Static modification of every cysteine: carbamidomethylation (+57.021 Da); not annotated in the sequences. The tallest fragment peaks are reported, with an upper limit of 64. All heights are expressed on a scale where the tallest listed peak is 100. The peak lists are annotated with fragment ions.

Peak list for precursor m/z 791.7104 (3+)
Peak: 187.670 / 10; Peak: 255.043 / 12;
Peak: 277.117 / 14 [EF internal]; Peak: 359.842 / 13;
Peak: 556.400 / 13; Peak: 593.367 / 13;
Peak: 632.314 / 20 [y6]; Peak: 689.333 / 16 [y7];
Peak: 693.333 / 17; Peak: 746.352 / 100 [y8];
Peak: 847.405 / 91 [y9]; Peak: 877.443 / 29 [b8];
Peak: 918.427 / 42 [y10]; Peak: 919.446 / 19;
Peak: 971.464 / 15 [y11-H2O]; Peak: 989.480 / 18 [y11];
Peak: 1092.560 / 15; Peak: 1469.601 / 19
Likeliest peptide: APFSVEFVFESGSAATGGNQASGR
Reliability: 90%
Mods: none | Elemental formula: C103H153N29O36 | Monoisotopic mass: 2372.1033 Da | Error: +2.6 ppm | Backbone bonds with an ion: 7 of 23 | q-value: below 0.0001 | Protein match: Mannosyl-oligosaccharide glucosidase (Mogs, Q80UM7) | Position in protein: 325-348 | Residues whose order the peaks leave open: A1-V8, F9-S13, N19-R24

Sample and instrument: organism=Mus musculus. Sample details: strain: LLCsr; tumor type: lung cancer; extract: membrane-enriched fraction. Protein cleavage by trypsin. MS2 spectra: HCD, acquired on Q Exactive.